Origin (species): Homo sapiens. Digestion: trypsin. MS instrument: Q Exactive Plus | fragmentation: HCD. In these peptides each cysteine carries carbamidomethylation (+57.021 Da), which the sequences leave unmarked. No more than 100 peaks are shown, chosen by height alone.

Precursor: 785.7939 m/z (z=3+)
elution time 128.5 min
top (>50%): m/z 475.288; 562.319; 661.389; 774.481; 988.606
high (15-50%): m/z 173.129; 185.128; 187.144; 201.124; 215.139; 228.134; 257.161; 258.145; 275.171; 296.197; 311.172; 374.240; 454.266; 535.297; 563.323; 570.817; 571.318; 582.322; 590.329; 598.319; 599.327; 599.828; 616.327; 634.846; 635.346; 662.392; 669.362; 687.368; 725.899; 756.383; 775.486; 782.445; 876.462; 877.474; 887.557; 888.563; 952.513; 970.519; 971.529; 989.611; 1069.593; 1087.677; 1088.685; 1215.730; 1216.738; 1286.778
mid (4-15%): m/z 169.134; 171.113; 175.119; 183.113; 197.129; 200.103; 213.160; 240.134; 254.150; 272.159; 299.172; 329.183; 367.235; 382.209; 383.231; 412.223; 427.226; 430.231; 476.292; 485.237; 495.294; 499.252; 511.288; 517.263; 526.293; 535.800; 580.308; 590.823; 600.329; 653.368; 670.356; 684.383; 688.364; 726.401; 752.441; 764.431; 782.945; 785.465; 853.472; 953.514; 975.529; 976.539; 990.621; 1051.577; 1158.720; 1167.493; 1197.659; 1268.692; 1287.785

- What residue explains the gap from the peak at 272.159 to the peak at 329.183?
  A gap of 57.024 fits glycine (G), residue mass 57.021.

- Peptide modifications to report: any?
  No.

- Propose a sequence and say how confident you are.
  1. ALSGTSVASPVVAGAVTLLVSTVQK (confident, 99%)

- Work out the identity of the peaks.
  275.171 (y2); 374.240 (y3); 475.288 (y4); 562.319 (y5); 661.389 (y6); 774.481 (y7); 887.557 (y8); 988.606 (y9); 1087.677 (y10); 1158.720 (y11); 1215.730 (y12); 1286.778 (y13); 185.128 (b2); 272.159 (b3); 329.183 (b4); 430.231 (b5); 517.263 (b6); 616.327 (b7); 687.368 (b8); 970.519 (b11); 1069.593 (b12); 1197.659 (b14); 1268.692 (b15); 257.161 (y2-H2O); 258.145 (y2-NH3); 254.150 (b3-H2O); 311.172 (b4-H2O); 412.223 (b5-H2O); 499.252 (b6-H2O); 598.319 (b7-H2O); 669.362 (b8-H2O); 756.383 (b9-H2O); 952.513 (b11-H2O); 1051.577 (b12-H2O); 169.134 (internal PV-CO); 171.113 (internal VA); 173.129 (internal LS-CO); 183.113 (internal LS-H2O); 187.144 (internal TL-CO); 197.129 (internal PV); 200.103 (internal AGA); 201.124 (internal LS); 213.160 (internal LV); 215.139 (internal TL); 228.134 (internal VQ); 296.197 (internal PVV); 299.172 (internal VAGA); 367.235 (internal PVVA); 383.231 (internal SPVV); 495.294 (internal PVVAGA); 476.292 (y4 M+1); 563.323 (y5 M+1); 662.392 (y6 M+1); 775.486 (y7 M+1); 888.563 (y8 M+1); 953.514 (b11-H2O M+1); 971.529 (b11 M+1); 989.611 (y9 M+1); 990.621 (y9 M+2); 1088.685 (y10 M+1); 1216.738 (y12 M+1); 1287.785 (y13 M+1)

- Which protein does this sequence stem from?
  Membrane-bound transcription factor site-1 protease (MBTPS1, Q14703), residues 409 to 433.

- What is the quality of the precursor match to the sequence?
  Against the calculated m/z of 785.7880, the error is +7.5 ppm.